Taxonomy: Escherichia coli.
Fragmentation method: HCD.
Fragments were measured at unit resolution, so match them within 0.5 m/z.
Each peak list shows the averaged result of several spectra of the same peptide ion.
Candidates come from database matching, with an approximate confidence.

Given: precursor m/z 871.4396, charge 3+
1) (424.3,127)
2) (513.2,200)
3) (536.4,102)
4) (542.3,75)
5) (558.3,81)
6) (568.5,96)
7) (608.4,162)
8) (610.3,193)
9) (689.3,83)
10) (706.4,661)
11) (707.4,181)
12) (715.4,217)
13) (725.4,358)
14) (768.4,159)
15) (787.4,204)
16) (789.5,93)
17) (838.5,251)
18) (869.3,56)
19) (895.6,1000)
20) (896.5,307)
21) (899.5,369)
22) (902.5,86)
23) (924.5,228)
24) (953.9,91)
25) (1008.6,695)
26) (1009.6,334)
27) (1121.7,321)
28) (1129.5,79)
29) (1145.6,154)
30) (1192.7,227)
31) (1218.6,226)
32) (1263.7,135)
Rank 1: FMQEAVPEGTGAMAAIIGL(+6.02)DDASIAK
Confidence in the match: 90%
Other candidates: none close
Modified residues: a heavy SILAC label on L19
Elemental formula: C107[13C]6H184N28O38S2
Intensity explained: 62%
Bond coverage: 9 of 25
Source protein: Malonyl CoA-acyl carrier protein transacylase (fabD, P0AAI9)
Location: 120-145
Residues whose order the peaks leave open: F1-E4, A5-V6, P7-A12, L19-K26
Ion assignments: b4 at 536.4, b6-NH3 at 689.3, b6 at 706.4, b6 13C at 707.4, y8 at 838.5, y9 at 895.6, y9 13C at 896.5, y20 2+ at 953.9, y10 at 1008.6, y10 13C at 1009.6, y11 at 1121.7, b11-H2O at 1129.5, y12 at 1192.7, b12 at 1218.6, y13 at 1263.7